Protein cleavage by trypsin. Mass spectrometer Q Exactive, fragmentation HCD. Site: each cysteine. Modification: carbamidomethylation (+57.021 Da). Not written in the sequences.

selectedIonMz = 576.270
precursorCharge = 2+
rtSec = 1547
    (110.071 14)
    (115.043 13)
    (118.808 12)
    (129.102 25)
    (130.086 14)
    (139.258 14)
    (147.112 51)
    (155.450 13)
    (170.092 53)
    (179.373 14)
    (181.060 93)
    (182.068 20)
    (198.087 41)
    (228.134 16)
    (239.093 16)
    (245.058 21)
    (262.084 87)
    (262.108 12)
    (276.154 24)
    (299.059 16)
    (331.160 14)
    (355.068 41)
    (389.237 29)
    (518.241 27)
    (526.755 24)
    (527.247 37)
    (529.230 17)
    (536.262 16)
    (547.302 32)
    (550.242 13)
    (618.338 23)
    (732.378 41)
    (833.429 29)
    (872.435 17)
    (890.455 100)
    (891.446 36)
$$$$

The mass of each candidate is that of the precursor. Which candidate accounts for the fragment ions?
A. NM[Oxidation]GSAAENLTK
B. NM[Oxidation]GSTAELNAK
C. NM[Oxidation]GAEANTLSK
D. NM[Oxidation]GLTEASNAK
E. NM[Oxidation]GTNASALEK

E
Matched b and y ions by option: 4 for A, 4 for B, 4 for C, 4 for D and 9 for E.

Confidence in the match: near certain
Explained peaks:
- y9, 890.455
- b2, 262.084
- y1, 147.112
- y7, 732.378
- b2-CH4SO, 198.087
- y5, 547.302
- y8, 833.429
- y3, 389.237
- y1-H2O, 129.102
- y2, 276.154
- y6, 618.338
- b2-NH3, 245.058
- y9-H2O, 872.435
- y1-NH3, 130.086